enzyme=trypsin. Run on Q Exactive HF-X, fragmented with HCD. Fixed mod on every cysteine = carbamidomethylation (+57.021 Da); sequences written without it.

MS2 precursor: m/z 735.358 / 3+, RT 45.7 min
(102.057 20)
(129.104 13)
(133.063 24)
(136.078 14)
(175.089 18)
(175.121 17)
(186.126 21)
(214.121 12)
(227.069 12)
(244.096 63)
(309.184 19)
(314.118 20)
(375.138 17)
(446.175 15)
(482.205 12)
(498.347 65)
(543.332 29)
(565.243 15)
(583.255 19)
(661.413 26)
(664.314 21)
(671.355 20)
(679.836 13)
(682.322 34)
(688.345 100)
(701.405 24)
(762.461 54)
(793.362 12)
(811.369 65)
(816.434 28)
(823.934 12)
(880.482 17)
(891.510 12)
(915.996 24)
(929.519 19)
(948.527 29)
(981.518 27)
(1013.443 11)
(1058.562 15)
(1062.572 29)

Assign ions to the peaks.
{"y1+": 175.121, "y4+": 498.347, "y5+": 661.413, "y6+": 762.461, "y7+": 891.510, "y8+": 948.527, "y9+": 1062.572, "b4+": 482.205, "b5+": 583.255, "b6+": 682.322, "b7+": 811.369, "b8+": 1013.443, "y11-H2O++": 688.345, "b5-H2O+": 565.243, "b6-H2O+": 664.314, "b7-H2O+": 793.362, "internal EN": 244.096, "internal W(ox)EN": 446.175, "imm. E": 102.057, "imm. Y": 136.078}

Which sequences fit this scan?
HSQETVEW(ox)ENGETYPLIR
Reliability: high

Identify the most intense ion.
m/z 688.345 is due to y11-H2O++, that is, the last 11 residues (WENGETYPLIR), charge 2+ after loss of water.